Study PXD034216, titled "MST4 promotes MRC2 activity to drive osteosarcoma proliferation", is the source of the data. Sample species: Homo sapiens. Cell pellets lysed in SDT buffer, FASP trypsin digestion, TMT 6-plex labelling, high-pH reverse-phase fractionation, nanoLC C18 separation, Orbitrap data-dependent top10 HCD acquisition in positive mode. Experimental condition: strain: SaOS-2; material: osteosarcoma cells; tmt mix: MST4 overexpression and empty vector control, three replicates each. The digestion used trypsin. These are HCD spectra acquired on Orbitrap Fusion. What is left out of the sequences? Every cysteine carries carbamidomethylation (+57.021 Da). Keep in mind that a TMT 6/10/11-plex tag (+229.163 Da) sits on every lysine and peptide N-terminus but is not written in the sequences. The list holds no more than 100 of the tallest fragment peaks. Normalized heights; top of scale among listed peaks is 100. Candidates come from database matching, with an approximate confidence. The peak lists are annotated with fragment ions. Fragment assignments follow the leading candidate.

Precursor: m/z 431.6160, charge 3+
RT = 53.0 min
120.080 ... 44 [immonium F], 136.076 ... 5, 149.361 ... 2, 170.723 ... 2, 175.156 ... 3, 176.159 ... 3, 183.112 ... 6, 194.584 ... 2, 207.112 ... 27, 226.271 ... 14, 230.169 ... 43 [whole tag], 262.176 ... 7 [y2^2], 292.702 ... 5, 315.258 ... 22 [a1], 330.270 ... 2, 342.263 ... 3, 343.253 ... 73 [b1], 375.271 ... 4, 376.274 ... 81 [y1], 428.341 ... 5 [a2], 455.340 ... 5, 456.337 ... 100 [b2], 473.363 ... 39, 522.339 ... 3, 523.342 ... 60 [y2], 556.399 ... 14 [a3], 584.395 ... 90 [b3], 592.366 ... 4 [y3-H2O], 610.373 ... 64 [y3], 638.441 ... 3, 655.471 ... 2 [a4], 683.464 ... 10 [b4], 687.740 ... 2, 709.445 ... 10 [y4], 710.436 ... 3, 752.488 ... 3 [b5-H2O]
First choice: ILQVSFK
Confidence: 99%
Chemical formula: C56[13C]8H107N11[15N]2O14 | Calculated mass: 1291.8270 Da | Precursor mass error: -0.6 ppm | Bond coverage: 6 of 6 | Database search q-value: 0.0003 | Protein match: ELAV-like protein 1 (ELAVL1, Q15717) | Organism: Homo sapiens | Residues whose order the peaks leave open: none